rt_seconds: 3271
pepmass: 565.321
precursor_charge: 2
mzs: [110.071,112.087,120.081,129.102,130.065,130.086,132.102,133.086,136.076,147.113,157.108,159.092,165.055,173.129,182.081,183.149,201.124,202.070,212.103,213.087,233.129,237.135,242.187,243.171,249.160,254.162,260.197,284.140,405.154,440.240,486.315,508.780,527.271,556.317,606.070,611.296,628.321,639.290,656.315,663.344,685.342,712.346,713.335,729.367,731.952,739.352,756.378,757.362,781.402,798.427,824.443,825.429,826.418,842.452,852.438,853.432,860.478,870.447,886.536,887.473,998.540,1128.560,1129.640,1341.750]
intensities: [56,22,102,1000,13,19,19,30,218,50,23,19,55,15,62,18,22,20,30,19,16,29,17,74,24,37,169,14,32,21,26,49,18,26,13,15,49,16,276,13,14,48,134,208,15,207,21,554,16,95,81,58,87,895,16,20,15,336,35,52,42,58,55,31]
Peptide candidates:
- RPWSETIKL - 0.99
PTMs: none | Calculated mass: 1128.6291 Da | Matched intensity: 53% | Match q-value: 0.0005 | Protein match: Mediator of RNA polymerase II transcription subunit 1 (MED1, Q15648) | Measured neutral mass: 1128.627 Da | Residues whose order the peaks leave open: R1-P2
Peak identities: 112.087 -> imm. R-NH3 | 132.102 -> y1 | 159.092 -> imm. W | 237.135 -> b2-NH3 | 242.187 -> y2-H2O | 243.171 -> y2-NH3 | 254.162 -> b2 | 260.197 -> y2 | 440.240 -> b3 | 527.271 -> b4 | 556.317 -> precursor-H2O++ | 628.321 -> a5 | 639.290 -> b5-NH3 | 656.315 -> b5 | 729.367 -> a6 | 739.352 -> b6-H2O | 757.362 -> b6 | 842.452 -> a7 | 852.438 -> b7-H2O | 870.447 -> b7 | 998.540 -> b8 | 1129.640 -> precursor

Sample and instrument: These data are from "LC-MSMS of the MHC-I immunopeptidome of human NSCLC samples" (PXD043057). The analysed material came from Homo sapiens. Conditions of this sample: material: lung tumor tissue; clinical group: non-small cell lung carcinoma; extract: MHC class I immunoprecipitation (W6/32), eluted peptides. The workflow contained no protease digestion step. These spectra were measured on orbitrap.